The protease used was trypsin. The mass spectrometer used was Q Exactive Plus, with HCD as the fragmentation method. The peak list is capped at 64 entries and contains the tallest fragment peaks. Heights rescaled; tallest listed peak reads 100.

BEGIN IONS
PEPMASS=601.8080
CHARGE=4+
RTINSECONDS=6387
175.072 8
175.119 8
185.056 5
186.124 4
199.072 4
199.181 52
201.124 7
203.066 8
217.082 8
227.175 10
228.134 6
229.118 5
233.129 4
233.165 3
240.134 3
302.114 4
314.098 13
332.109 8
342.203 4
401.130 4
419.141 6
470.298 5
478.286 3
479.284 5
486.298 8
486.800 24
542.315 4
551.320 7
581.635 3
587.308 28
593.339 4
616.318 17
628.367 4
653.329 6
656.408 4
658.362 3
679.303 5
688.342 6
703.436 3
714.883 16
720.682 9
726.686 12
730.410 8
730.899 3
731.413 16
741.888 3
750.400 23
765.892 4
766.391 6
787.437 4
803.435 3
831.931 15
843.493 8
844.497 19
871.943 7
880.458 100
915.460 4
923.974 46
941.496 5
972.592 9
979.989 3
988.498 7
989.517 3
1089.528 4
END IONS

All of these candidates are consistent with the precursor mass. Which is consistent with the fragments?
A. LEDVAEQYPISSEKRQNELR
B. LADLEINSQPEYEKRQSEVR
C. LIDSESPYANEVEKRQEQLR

C.

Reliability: almost certain, 99%
Annotation:
- 175.072: internal DS-CO
- 175.119: y1+
- 185.056: internal DS-H2O
- 199.072: internal SE-H2O
- 199.181: a2+
- 201.124: internal ID-CO
- 203.066: internal DS
- 217.082: internal SE
- 227.175: b2+
- 229.118: internal ID
- 314.098: internal DSE-H2O
- 332.109: internal DSE
- 342.203: b3+
- 419.141: internal DSES
- 479.284: y7++
- 587.308: y14+++
- 593.339: y9++
- 616.318: y15+++
- 688.342: y17+++
- 714.883: y11++
- 726.686: y18+++
- 741.888: y12-NH3++
- 750.400: y12++
- 831.931: y13++
- 871.943: y14-NH3++
- 880.458: y14++
- 915.460: y15-NH3++
- 923.974: y15++
- 979.989: y16-NH3++
- 988.498: y16++
- 1089.528: y18++